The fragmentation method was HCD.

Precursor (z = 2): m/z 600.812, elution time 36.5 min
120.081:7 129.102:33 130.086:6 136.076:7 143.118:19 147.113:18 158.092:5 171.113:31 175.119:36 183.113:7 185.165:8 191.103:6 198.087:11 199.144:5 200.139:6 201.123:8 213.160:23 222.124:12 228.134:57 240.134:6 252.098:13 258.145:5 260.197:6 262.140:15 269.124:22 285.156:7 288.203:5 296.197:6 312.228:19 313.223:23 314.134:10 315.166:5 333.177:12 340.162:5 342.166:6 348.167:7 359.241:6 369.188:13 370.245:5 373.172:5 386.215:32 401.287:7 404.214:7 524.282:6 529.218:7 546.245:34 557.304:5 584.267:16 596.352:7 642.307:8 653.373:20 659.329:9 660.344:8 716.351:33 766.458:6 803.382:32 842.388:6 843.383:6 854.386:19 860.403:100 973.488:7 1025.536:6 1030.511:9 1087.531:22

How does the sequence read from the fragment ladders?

The precursor at m/z 600.812 with charge 2+ has a neutral mass of 1199.609 Da.

y-ion series, C-terminus onward, starting at 19.018 (water plus a proton):
y1 175.119: +156.101 = R
y3 386.215: +211.096 = a gap (could be N + P, in either order)
y4 546.245: +160.030 = C(+57.02)
y5 659.329: +113.084 = L/I
y6 716.351: +57.022 = G
y7 803.382: +87.031 = S
y8 860.403: +57.021 = G
y9 973.488: +113.085 = L/I
y10 1030.511: +57.023 = G
y11 1087.531: +57.020 = G
Difference between MH+ and the last y ion: 113.09 = L/I

b-ion ladder, read starting at the N-terminus, from a single proton (1.007):
b2 171.113: +170.106 = a gap (could be A + V, or G + L/I, in either order)
b3 228.134: +57.021 = G

So far the sequence reads LGGLGSGLC(cam)(211.096 Da)R, with masses in place of the unread parts. Any L could be I.

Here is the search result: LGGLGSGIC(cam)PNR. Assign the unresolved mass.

211.096 Da is PN, whose residues add up to 211.096.
The peptide's calculated mass is 1199.608 Da.

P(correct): 0.99
Peak labels: a2 143.118, y1-NH3 158.092, b2 171.113, y1 175.119, a3 200.139, b3 228.134, LGS-H2O internal 240.134, LGS internal 258.145, GGLG internal 285.156, GLGS internal 315.166, y3-NH3 369.188, y3 386.215, b7-H2O 524.282, y4-NH3 529.218, y4 546.245, y5-NH3 642.307, y5 659.329, y6 716.351, y7 803.382, y8-H2O 842.388, y8-NH3 843.383, y8 860.403, y9 973.488, y10 1030.511, y11 1087.531